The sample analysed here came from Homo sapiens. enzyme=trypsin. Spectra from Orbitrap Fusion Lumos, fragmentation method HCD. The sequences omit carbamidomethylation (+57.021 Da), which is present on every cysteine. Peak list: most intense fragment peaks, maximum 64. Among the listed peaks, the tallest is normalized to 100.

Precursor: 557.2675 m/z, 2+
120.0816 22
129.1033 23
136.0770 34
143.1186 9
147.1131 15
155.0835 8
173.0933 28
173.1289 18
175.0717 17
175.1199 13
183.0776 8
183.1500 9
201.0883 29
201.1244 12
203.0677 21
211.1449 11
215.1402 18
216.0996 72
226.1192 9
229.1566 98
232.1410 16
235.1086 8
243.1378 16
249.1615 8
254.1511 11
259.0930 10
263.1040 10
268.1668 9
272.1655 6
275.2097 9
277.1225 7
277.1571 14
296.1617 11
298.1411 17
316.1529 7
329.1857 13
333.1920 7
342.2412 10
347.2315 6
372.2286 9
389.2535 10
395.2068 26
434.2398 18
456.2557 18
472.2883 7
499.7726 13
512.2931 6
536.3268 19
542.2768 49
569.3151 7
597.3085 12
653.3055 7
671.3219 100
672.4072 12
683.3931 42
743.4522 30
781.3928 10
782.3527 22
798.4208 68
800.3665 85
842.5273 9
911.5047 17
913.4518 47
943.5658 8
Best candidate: EALEEFYGR
Reliability: confident, 99%
Monoisotopic mass: 1112.5138 Da; Precursor mass error: +5.9 ppm; Precursor neutral mass: 1112.520 Da
Labelled peaks:
120.0816 22 F immonium
129.1033 23 unassigned
136.0770 34 Y immonium
143.1186 9 unassigned
147.1131 15 unassigned
155.0835 8 unassigned
173.0933 28 a2
173.1289 18 unassigned
175.0717 17 unassigned
175.1199 13 y1
183.0776 8 b2-H2O
183.1500 9 unassigned
201.0883 29 b2
201.1244 12 unassigned
203.0677 21 unassigned
211.1449 11 unassigned
215.1402 18 unassigned
216.0996 72 unassigned
226.1192 9 unassigned
229.1566 98 unassigned
232.1410 16 y2
235.1086 8 unassigned
243.1378 16 unassigned
249.1615 8 unassigned
254.1511 11 unassigned
259.0930 10 unassigned
263.1040 10 unassigned
268.1668 9 unassigned
272.1655 6 unassigned
275.2097 9 unassigned
277.1225 7 unassigned
277.1571 14 unassigned
296.1617 11 b3-H2O
298.1411 17 unassigned
316.1529 7 unassigned
329.1857 13 unassigned
333.1920 7 unassigned
342.2412 10 unassigned
347.2315 6 unassigned
372.2286 9 unassigned
389.2535 10 unassigned
395.2068 26 y3
434.2398 18 unassigned
456.2557 18 unassigned
472.2883 7 unassigned
499.7726 13 unassigned
512.2931 6 unassigned
536.3268 19 unassigned
542.2768 49 y4
569.3151 7 unassigned
597.3085 12 unassigned
653.3055 7 y5-H2O
671.3219 100 y5
672.4072 12 unassigned
683.3931 42 unassigned
743.4522 30 unassigned
781.3928 10 unassigned
782.3527 22 y6-H2O
798.4208 68 unassigned
800.3665 85 y6
842.5273 9 unassigned
911.5047 17 unassigned
913.4518 47 y7
943.5658 8 unassigned
Probable second peptide in the scan: DSLDFFNKK (2+), giving y1 147.1131, b2 203.0677, y2 275.2097, b3 316.1529, y3 389.2535, y4 536.3268, y5 683.3931, y6 798.4208, y7 911.5047